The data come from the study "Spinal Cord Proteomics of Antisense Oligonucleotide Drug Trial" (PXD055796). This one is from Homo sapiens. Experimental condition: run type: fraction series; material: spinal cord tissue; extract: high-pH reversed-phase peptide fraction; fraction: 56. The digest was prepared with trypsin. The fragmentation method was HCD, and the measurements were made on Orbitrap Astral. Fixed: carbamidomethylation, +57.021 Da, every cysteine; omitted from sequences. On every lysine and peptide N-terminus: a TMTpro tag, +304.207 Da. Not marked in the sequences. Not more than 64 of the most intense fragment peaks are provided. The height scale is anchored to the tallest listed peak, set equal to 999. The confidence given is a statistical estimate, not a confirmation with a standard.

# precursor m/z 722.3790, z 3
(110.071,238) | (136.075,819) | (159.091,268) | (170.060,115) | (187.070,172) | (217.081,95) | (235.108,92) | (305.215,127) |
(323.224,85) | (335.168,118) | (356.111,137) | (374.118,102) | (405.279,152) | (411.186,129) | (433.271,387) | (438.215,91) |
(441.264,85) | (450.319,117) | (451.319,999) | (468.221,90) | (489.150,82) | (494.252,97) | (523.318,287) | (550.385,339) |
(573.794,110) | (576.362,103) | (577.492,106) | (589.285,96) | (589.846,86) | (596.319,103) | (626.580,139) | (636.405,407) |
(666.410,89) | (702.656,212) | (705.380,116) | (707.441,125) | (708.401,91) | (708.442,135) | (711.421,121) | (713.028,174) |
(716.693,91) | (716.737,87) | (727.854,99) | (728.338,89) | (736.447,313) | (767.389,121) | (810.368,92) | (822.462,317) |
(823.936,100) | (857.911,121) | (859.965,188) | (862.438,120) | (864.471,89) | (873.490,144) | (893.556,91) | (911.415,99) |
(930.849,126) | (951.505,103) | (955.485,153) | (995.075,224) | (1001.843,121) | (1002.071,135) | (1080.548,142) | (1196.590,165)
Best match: FAIADEEDYAGEVK
Assignment confidence: 99%
Formula: C85[13C]14H151N17[15N]4O32
Monoisotopic mass: 2164.1185 Da
Precursor mass error: -1.5 ppm
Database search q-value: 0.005
Protein match: Protein disulfide-isomerase A4 (PDIA4, P13667)
Protein positions: 450-463
Peptide ends: one end was not made by the enzyme
Interpreted peaks: 136.075 (Imm-Y); 305.215 (cleaved tag); 374.118 (int DEE); 451.319 (y1); 523.318 (b2); 550.385 (y2); 636.405 (b3); 707.441 (b4); 716.693 (precursor-NH3(3+)); 736.447 (y4); 822.462 (b5); 951.505 (b6); 1080.548 (b7); 1196.590 (y8-H2O)